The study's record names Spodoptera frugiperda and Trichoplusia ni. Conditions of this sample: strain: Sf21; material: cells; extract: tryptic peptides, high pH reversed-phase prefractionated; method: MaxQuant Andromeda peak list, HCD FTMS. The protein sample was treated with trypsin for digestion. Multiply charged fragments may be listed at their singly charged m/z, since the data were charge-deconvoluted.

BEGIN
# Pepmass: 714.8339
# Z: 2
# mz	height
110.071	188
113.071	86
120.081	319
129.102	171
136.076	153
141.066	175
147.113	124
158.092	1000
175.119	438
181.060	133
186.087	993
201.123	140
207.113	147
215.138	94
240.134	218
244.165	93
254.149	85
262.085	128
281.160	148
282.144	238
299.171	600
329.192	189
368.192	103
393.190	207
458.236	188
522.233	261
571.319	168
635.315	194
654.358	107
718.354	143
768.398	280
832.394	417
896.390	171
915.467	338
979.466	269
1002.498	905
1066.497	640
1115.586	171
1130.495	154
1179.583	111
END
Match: NALSFNM(ox)IEAM(ox)R (confidence 0.99)
PTMs: oxidation on M7 and oxidation on M11; Chemical formula: C59H97N17O20S2; Calculated monoisotopic mass: 1427.6537 Da; Precursor error: -0.3 ppm; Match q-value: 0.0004; Protein match: Methylglutaconyl-CoA hydratase, mitochondrial (LOC126912970, A0A2H1WVB4); Residues: 59-70; Order not fixed by the main ion series: N1-A2, S4-F5, N6-M7, A10-M11
Peak assignments: 175.119 y1 | 393.190 y3 | 522.233 y4 | 635.315 y5 | 896.390 y7 | 1130.495 y9 | 186.087 b2 | 299.171 b3 | 329.192 y3-CH4SO | 458.236 y4-CH4SO | 571.319 y5-CH4SO | 718.354 y6-CH4SO | 832.394 y7-CH4SO | 979.466 y8-CH4SO | 1066.497 y9-CH4SO | 1179.583 y10-CH4SO | 281.160 b3-H2O | 282.144 b3-NH3 | 368.192 b4-H2O | 158.092 a2 | 201.123 int(LS) | 262.085 int(NM(ox)) | 120.081 immonium F